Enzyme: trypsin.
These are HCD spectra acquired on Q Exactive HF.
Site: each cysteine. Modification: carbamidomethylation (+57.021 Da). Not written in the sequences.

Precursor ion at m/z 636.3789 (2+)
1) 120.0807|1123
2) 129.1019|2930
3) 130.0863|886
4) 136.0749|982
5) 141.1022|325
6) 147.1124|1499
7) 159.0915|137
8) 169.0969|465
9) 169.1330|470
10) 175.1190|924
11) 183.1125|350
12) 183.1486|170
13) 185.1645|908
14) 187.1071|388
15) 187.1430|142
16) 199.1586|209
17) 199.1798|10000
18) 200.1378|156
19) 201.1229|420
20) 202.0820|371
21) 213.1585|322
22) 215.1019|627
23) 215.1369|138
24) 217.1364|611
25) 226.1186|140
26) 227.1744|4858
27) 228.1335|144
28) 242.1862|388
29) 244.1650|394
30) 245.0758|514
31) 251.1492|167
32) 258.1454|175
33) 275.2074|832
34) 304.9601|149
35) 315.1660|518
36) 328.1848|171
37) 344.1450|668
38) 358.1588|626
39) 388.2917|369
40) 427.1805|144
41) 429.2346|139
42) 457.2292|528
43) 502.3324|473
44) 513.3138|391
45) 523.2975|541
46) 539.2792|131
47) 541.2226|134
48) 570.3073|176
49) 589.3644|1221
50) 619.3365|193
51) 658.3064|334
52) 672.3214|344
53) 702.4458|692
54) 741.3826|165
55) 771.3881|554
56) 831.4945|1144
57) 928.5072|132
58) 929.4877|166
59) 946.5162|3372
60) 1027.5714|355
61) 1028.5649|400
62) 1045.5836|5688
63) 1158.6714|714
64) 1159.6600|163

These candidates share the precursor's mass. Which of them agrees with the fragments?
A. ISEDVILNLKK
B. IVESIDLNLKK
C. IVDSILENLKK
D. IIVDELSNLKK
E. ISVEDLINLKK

IIVDELSNLKK, listed as D. How many b and y ions does each candidate match? 6 for A, 7 for B, 7 for C, 13 for D and 7 for E.

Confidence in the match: 0.99
Peak assignments:
129.10,y1-H2O
130.09,y1-NH3
147.11,y1
183.11,int. LS-H2O
185.16,int. IV-CO
187.11,int. VD-CO
199.18,a2
200.14,int. NL-CO
201.12,int. LS
202.08,int. SN
213.16,int. IV
215.10,int. VD
227.17,b2
228.13,int. NL
242.19,int. LK
245.08,int. DE
275.21,y2
315.17,int. LSN
328.18,int. IVD
344.15,int. VDE
358.16,int. DEL
388.29,y3
457.23,int. IVDE
502.33,y4
523.30,y9++
570.31,b5
589.36,y5
702.45,y6
831.49,y7
928.51,y8-H2O
929.49,y8-NH3
946.52,y8
1027.57,y9-H2O
1028.56,y9-NH3
1045.58,y9
1158.67,y10